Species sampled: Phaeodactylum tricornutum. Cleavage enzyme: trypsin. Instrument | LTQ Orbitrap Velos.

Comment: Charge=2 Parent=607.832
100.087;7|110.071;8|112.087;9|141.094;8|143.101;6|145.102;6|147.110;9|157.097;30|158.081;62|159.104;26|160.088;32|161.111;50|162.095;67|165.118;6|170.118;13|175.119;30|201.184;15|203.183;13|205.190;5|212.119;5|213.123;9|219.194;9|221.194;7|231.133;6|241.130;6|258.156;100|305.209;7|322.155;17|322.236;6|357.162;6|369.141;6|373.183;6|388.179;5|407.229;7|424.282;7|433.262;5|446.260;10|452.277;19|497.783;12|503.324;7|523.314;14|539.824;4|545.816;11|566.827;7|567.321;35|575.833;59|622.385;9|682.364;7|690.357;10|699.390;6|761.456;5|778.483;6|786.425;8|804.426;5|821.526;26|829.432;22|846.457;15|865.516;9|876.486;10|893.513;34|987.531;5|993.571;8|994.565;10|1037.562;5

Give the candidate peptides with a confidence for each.
(itraq8)-FAVRDM(ox)R
Estimated probability: 99%

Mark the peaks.
112.087 immonium R-NH3
175.119 y1
258.156 y2-CH4SO
322.155 y2
373.183 y3-CH4SO
424.282 a1
452.277 b1
523.314 b2
575.833 p-CH4SO++
622.385 b3
699.390 y6-CH4SO
761.456 b4-NH3
778.483 b4
865.516 a5
876.486 b5-NH3
893.513 b5